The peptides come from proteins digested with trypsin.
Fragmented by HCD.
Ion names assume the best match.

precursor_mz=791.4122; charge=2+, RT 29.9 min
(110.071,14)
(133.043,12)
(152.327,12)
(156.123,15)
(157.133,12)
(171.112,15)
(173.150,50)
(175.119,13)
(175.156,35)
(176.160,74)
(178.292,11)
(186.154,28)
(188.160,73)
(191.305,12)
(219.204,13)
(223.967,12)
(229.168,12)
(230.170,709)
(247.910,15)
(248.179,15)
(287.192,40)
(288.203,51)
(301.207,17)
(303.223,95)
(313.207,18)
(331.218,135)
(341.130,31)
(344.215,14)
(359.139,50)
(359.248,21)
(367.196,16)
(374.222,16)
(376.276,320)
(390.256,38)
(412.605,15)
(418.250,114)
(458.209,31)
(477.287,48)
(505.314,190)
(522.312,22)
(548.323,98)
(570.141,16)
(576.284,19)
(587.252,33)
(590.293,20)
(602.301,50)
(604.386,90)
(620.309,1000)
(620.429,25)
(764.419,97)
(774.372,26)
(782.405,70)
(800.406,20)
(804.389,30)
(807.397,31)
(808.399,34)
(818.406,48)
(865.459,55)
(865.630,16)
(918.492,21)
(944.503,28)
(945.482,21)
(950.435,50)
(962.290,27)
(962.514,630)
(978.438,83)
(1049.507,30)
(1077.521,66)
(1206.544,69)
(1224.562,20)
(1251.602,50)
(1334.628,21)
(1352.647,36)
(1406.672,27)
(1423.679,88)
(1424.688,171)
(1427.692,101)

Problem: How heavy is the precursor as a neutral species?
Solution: The expression (m/z − 1.00728) × 2 evaluates to 1580.810 Da.

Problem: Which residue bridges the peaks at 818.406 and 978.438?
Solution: The step is 160.032; cysteine (C) with carbamidomethylation has residue mass 160.031 and matches it.

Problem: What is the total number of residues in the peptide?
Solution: A total of 10 residues.

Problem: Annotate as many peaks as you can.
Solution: 133.043 C(cam) immonium | 230.170 whole tag | 303.223 a1 | 331.218 b1 | 341.130 int(PTC[+57.0215]-H2O) | 359.139 int(PTC[+57.0215]) | 359.248 y1-NH3 | 376.276 y1 | 390.256 a2 | 418.250 b2 | 458.209 int(PTC[+57.0215]V) | 477.287 a3 | 505.314 y2 | 587.252 int(PTC[+57.0215]VE) | 602.301 b4-H2O | 604.386 y3 | 620.309 b4 | 764.419 y4 | 782.405 p-H2O++ | 800.406 b6-H2O | 818.406 b6 | 865.459 y5 | 944.503 y6-H2O | 945.482 y6-NH3 | 962.514 y6 | 978.438 b7 | 1206.544 b9 | 1251.602 y9

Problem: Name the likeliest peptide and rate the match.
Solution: [+229.1629]-TSSDPTC[+57.0215]VEK[+229.1629]
Est. probability: 0.99